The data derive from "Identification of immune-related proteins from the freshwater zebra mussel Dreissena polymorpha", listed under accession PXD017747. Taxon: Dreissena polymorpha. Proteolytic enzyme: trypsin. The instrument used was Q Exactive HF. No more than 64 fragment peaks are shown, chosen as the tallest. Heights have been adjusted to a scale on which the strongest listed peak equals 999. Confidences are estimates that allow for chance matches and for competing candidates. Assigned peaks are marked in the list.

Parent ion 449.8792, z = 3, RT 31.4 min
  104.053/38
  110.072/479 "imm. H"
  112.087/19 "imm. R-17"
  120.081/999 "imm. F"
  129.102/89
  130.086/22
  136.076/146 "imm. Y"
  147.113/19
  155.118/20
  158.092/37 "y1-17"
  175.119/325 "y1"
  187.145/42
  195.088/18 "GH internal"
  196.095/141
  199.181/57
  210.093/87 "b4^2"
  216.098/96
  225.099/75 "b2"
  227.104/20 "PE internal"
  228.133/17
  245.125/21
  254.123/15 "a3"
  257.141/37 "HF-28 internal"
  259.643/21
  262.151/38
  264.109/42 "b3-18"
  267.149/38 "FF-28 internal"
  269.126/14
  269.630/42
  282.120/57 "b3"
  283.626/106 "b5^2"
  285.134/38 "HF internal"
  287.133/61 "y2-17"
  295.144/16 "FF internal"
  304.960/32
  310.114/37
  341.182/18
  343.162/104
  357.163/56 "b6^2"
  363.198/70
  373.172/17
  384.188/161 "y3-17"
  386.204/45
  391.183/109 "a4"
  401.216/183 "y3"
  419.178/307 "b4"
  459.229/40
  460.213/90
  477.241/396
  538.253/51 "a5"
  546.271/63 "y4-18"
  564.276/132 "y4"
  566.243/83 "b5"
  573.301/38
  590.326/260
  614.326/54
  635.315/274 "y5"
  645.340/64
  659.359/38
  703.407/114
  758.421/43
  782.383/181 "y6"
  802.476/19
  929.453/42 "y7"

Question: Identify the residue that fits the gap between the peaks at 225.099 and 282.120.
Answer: The gap comes to 57.021. The residue that fits is glycine (G), residue mass 57.021.

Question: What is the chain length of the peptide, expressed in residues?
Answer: It has 11 residues.

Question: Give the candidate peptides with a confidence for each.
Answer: {"HSGHFFAYPER": "confident"}

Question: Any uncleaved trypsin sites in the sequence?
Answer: Zero.

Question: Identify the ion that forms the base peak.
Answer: m/z: 120.081 | Ion: imm. F | Description: the immonium ion of phenylalanine